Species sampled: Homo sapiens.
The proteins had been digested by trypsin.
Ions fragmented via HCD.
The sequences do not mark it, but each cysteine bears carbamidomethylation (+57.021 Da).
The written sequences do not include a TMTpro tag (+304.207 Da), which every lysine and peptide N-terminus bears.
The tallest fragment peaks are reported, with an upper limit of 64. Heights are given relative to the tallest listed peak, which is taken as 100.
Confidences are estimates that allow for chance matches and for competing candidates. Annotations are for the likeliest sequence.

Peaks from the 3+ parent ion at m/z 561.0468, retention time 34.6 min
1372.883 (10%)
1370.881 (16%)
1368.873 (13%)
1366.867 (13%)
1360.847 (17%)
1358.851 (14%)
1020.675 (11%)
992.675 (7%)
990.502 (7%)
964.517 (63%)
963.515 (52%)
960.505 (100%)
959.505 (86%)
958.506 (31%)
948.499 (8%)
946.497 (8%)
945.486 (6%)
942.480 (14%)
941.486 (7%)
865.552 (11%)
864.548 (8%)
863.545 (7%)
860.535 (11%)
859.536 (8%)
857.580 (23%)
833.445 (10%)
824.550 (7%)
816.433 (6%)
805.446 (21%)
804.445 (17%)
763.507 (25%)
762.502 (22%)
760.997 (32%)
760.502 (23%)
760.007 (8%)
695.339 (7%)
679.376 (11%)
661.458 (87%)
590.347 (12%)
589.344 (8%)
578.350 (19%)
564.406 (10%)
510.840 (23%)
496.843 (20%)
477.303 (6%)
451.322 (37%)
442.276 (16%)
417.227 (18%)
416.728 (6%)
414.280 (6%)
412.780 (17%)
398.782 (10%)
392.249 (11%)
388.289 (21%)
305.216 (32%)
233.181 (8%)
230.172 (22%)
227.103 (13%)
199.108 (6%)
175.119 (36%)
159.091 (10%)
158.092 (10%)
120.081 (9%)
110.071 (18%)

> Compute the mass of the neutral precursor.
The value is 1680.119 Da, the product of (m/z − 1.00728) and 3.

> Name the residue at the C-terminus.
Lysine, K.

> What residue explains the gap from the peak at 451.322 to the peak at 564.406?
The spacing comes out at 113.084. That corresponds to leucine or isoleucine (L/I), residue mass 113.084.

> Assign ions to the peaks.
mz,ion
451.322,y1 +K
564.406,y2 +L
661.458,y3 +P
857.580,y5 +PV
392.249,b1 +S
824.550,b2 +K
412.780,b2^2
1020.675,b4 +PV
510.840,b4^2
992.675,a4
305.216,cleaved tag

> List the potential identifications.
SKPVPLK
Confidence in the match: very high, 98%
Other candidates: none

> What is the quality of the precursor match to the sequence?
Calculated m/z 561.0446 implies an error of +3.9 ppm.

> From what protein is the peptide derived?
Nucleolar protein 14 (NOP14, P78316), residues 758 to 764.

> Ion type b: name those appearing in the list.
b1, b2 and b4.